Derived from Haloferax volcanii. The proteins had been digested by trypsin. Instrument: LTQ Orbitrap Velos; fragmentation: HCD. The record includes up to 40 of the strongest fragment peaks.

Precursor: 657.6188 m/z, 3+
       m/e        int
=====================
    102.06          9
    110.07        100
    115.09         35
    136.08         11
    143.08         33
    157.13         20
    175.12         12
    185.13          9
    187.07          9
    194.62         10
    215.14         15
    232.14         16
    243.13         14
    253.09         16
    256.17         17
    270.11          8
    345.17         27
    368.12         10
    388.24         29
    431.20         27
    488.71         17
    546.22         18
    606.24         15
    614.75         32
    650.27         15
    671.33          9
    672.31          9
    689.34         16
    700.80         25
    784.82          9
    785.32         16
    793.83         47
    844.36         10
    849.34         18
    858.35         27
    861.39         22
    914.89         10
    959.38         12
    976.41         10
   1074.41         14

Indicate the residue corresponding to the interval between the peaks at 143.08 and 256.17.
Peak-to-peak difference 113.09; matches leucine or isoleucine (L/I), residue mass 113.08.

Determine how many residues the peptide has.
19 amino acid residues.

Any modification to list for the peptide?
No, none.

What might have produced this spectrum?
AALEGETAHDDGDEGDRGR (99%)

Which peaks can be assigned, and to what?
- imm. E, 102.06
- imm. H, 110.07
- a2, 115.09
- b2, 143.08
- int. AL-CO, 157.13
- y1, 175.12
- int. AL, 185.13
- int. EG, 187.07
- y3(2+), 194.62
- y2, 232.14
- y4-H2O(2+), 243.13
- int. HD, 253.09
- b3, 256.17
- y6(2+), 345.17
- int. HDD, 368.12
- y3, 388.24
- y8(2+), 431.20
- y9(2+), 488.71
- y10(2+), 546.22
- y11-NH3(2+), 606.24
- y11(2+), 614.75
- y12(2+), 650.27
- y6-H2O, 671.33
- y6, 689.34
- y13(2+), 700.80
- y15-H2O(2+), 784.82
- y15-NH3(2+), 785.32
- y15(2+), 793.83
- y8-NH3, 844.36
- y16-H2O(2+), 849.34
- y16(2+), 858.35
- y8, 861.39
- y17(2+), 914.89
- y9-NH3, 959.38
- y9, 976.41
- y10-NH3, 1074.41

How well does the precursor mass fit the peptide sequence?
m/z (calc) = 657.6193; error = -0.8 ppm.